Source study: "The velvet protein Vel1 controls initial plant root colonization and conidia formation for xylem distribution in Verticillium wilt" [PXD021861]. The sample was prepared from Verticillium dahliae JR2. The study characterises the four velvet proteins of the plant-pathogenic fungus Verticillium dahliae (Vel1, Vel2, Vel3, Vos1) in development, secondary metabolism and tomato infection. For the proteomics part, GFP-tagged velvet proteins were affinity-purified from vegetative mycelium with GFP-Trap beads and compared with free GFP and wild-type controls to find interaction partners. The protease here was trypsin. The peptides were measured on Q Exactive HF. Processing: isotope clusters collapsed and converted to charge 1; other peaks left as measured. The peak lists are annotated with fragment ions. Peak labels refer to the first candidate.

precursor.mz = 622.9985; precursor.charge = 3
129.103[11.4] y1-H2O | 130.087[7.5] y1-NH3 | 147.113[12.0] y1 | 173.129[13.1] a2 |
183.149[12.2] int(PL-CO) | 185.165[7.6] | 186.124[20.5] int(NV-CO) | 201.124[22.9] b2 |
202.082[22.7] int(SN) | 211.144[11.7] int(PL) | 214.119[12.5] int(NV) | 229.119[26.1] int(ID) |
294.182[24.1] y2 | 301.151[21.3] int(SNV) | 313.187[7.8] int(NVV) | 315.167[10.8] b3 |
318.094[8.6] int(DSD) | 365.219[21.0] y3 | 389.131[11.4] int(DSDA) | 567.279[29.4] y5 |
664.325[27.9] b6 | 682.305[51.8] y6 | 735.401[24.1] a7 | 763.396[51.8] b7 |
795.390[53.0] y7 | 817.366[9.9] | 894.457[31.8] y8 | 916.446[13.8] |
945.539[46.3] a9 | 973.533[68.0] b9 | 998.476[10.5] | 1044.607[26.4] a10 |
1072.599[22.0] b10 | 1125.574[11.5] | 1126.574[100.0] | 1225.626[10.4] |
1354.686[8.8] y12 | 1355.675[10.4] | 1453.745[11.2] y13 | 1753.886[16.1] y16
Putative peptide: ISNVVEVPLVIDSDAFK + a sodium ion in place of a proton (+21.982 Da) (site open), 0.90
Neutral mass: 1865.974 Da